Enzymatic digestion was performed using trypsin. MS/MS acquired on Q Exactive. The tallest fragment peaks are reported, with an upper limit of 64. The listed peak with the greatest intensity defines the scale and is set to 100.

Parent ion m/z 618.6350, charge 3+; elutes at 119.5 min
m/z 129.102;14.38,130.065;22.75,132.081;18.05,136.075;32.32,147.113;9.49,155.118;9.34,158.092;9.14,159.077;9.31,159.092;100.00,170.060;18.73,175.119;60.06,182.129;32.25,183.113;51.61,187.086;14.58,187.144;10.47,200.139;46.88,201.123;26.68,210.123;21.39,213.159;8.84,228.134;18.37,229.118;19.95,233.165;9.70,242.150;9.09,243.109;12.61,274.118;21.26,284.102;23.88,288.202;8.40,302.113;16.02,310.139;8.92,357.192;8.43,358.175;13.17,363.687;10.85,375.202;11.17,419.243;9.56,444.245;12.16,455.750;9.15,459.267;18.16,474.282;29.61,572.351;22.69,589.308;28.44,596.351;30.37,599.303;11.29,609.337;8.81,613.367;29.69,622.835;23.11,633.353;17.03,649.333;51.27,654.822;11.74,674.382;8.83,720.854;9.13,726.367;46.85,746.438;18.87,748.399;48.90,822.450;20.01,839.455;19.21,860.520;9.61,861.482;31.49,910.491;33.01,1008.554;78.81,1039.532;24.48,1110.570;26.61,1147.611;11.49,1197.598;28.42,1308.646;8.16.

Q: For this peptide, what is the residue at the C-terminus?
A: Arginine, written R.

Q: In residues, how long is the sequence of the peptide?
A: Its length is 15 residues.

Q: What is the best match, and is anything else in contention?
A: IDWNQSAEALHN[Deamidated]WIR
How sure: high, 99%

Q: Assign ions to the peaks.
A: imm W 159.092; y1 175.119; y5 726.367; y7 910.491; y3 474.282; y4 589.308; y10 1197.598; a2 201.123; y9 1110.570; y8 1039.532; b2 229.118; y6 839.455; y11-NH3^2 654.822; y10^2 599.303; y5^2 363.687; y7^2 455.750; y1-NH3 158.092; y2 288.202; y11-NH3 1308.646

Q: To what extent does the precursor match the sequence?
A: m/z calculated: 618.6358. Resulting error: -1.3 ppm.